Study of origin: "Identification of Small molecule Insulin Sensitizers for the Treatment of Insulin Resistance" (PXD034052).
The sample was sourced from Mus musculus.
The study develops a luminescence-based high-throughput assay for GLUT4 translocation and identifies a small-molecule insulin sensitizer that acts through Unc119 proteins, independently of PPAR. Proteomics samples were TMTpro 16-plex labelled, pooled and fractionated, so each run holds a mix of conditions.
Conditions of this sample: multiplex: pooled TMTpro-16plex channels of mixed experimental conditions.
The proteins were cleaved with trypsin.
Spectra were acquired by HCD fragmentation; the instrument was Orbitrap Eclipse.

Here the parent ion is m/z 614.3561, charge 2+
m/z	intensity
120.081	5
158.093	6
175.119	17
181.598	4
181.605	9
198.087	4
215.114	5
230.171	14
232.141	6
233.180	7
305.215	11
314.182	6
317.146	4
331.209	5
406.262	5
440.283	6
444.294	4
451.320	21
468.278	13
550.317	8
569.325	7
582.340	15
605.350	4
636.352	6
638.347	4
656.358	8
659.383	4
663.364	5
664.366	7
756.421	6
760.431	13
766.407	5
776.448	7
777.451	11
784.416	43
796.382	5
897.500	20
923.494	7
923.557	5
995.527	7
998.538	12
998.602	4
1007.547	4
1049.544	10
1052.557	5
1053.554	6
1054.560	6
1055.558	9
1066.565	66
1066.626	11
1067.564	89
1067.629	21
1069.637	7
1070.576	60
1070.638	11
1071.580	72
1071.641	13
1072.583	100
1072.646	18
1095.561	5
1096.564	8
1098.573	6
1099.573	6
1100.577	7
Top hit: (tmtpro)-YTSQIVGR (prob. 0.99)
Modified residues: a TMTpro tag on the N-terminus; Calculated mass: 1226.6944 Da; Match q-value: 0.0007; Measured neutral mass: 1226.698 Da; Stretches of unproven order: none
Ions assigned: y1 175.119, y2 232.141, y3 331.209, y4 444.294, y6 659.383, y7 760.431, b1 468.278, b2 569.325, b3 656.358, b4 784.416, b5 897.500, y1-NH3 158.093, y2-NH3 215.114, y3-NH3 314.182, b3-H2O 638.347, b4-H2O 766.407, a1 440.283, a4 756.421, precursor-H2O++ 605.350, tag ion 305.215